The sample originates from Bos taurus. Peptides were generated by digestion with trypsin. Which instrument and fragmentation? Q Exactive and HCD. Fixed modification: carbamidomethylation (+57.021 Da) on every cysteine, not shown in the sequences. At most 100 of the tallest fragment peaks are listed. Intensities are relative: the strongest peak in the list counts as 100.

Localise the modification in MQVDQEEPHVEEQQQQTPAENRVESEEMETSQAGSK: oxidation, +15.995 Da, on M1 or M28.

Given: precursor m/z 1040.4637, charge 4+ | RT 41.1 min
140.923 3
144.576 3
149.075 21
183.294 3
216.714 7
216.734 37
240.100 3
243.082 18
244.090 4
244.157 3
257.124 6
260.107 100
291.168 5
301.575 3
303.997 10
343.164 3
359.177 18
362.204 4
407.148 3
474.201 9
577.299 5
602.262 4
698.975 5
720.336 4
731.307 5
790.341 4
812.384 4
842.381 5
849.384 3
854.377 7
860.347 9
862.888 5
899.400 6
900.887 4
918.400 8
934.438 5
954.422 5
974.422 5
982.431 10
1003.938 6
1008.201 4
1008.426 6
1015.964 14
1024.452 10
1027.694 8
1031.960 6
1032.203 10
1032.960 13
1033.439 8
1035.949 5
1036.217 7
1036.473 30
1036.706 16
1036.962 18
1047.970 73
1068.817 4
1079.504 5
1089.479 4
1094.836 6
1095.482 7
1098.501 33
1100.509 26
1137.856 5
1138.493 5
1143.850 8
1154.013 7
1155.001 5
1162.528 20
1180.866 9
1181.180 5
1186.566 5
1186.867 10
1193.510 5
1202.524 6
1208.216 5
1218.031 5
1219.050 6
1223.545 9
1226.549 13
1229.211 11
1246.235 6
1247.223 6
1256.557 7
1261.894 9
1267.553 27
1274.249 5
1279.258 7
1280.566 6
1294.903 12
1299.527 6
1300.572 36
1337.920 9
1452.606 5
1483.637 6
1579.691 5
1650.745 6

Position of the modification: M28. Written out: MQVDQEEPHVEEQQQQTPAENRVESEEM[+15.9949]ETSQAGSK. Judged by b2 at 260.107, y19(2+) at 1047.970 and y34(3+) at 1300.572, the fit is to M28 and not to M1.

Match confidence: 99%
Fragment matches: 260.11 is b2; 1047.97 is y19(2+); 1300.57 is y34(3+); 1098.50 is y20(2+); 1036.47 is parent-NH3(4+) M+1; 1267.55 is y33(3+); 1100.51 is y29(3+); 1162.53 is y21(2+); 359.18 is b3; 243.08 is b2-NH3; 1015.96 is y19-CH4SO(2+); 1226.55 is y22(2+); 1032.96 is b17(2+); 1229.21 is y32(3+); 982.43 is b16(2+); 1024.45 is b17-NH3(2+); 474.20 is b4; 860.35 is b7; 918.40 is b15(2+); 854.38 is b14(2+); 1154.01 is y21-NH3(2+); 1036.22 is parent-NH3(4+); 1299.53 is y12; 257.12 is int. QQ; 899.40 is y16(2+); 1483.64 is y26(2+); 842.38 is y15(2+); 731.31 is b6; 954.42 is y9; 291.17 is y3; 1218.03 is y22-NH3(2+); 1579.69 is b13; 698.98 is y19(3+); 577.30 is y6; 1193.51 is b10; 1035.95 is parent-H2O(4+); 602.26 is b5; 1089.48 is y20-H2O(2+); 720.34 is int. PHVEEQ; 790.34 is b13(2+); 362.20 is y4; 343.16 is int. QVD